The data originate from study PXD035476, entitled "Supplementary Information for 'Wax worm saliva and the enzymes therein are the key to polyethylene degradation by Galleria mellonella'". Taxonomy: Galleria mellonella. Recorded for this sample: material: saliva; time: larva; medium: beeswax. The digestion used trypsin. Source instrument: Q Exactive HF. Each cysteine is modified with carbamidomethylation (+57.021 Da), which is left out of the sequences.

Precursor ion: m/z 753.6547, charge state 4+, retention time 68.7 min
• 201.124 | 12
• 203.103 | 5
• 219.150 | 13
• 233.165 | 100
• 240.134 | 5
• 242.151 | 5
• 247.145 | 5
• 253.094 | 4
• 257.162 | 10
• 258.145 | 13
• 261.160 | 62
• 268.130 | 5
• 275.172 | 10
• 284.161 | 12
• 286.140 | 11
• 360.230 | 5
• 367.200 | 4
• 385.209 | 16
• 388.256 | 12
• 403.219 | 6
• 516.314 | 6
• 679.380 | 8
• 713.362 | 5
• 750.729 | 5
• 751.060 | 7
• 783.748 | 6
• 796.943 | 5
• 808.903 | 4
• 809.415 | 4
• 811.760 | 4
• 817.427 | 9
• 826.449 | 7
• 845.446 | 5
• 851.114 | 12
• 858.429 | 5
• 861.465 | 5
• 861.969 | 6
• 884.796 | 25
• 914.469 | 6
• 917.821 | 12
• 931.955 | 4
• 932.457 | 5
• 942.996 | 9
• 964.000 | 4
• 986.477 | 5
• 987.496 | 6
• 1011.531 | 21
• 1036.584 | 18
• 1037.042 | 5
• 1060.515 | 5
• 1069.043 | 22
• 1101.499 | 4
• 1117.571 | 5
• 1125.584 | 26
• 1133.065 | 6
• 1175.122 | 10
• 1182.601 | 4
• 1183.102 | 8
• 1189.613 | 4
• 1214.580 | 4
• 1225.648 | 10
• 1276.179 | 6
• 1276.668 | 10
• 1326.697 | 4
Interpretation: LFVTTTVLDHYETALRDPIFYQLQK
Confidence: 99%
Formula: C141H215N33O40 | Calculated monoisotopic mass: 3010.5804 Da | Matched intensity: 76% | Bonds covered: 18 of 24 | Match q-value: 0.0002 | Protein match: Basic juvenile hormone-suppressible protein 2-like (LOC113516016, A0A6J1WMG8) | Position in protein: 412-436 | Precursor neutral mass: 3010.590 Da | Order taken from the database: L1-F2, T13-D17, Q24-K25
Ion assignments: 275.172 [y2+], 388.256 [y3+], 516.314 [y4+], 679.380 [y5+], 826.449 [y6+], 1036.584 [y8+], 796.943 [y13++], 861.465 [y14++], 942.996 [y15++], 1011.531 [y16++], 1069.043 [y17++], 1125.584 [y18++], 750.729 [y18+++], 1175.122 [y19++], 783.748 [y19+++], 1225.648 [y20++], 817.427 [y20+++], 1276.179 [y21++], 851.114 [y21+++], 1326.697 [y22++], 884.796 [y22+++], 917.821 [y23+++], 261.160 [b2+], 360.230 [b3+], 1037.042 [b18++], 257.162 [y2-H2O+], 258.145 [y2-NH3+], 809.415 [y6-NH3+], 233.165 [a2+], 201.124 [int VT], 203.103 [int TT], 219.150 [int FV-CO], 242.151 [int QL], 247.145 [int FV], 253.094 [int DH], 403.219 [int VTTT], 751.060 [y18+++ M+1], 861.969 [y14++ M+1]